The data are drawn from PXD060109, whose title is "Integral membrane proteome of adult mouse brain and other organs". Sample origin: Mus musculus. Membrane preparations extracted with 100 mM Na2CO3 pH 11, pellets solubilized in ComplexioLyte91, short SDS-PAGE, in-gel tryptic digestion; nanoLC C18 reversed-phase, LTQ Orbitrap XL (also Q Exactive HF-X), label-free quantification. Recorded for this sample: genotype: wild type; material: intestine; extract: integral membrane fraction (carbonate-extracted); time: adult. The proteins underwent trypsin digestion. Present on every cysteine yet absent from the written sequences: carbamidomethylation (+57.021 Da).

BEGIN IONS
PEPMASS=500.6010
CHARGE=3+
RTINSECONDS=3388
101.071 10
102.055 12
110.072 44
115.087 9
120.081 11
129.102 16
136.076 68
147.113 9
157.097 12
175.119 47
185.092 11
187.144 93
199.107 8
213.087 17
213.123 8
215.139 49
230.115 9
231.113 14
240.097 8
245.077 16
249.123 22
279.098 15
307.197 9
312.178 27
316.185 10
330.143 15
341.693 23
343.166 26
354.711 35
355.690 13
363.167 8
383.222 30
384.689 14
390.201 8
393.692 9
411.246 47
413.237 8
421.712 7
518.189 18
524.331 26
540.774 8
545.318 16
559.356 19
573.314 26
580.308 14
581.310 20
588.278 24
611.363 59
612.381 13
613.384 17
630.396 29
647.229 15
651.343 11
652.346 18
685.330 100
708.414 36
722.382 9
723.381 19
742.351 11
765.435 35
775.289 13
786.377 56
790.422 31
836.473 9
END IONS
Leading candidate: YRGPVHCAASILR 90%
Modifications: only the fixed ones
Chemical formula: C65H106N22O17S
Precursor mass error: -1.0 ppm
Matched intensity: 21%
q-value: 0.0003
Organism: Mus musculus
Measured neutral mass: 1498.781 Da
Order not fixed by the main ion series: Y1-V5, A9-L12
Annotated peaks: 110.072 is imm(H), 136.076 is imm(Y), 175.119 is y1, 355.690 is b6 2+, 545.318 is a5, 559.356 is y5, 573.314 is b5, 612.381 is y6-H2O, 630.396 is y6, 790.422 is y7
Likely interfering peptide: QEYDEAGPSIVHR (3+), giving 312.178 is y2, 411.246 is y3, 524.331 is y4, 611.363 is y5, 708.414 is y6, 765.435 is y7, 836.473 is y8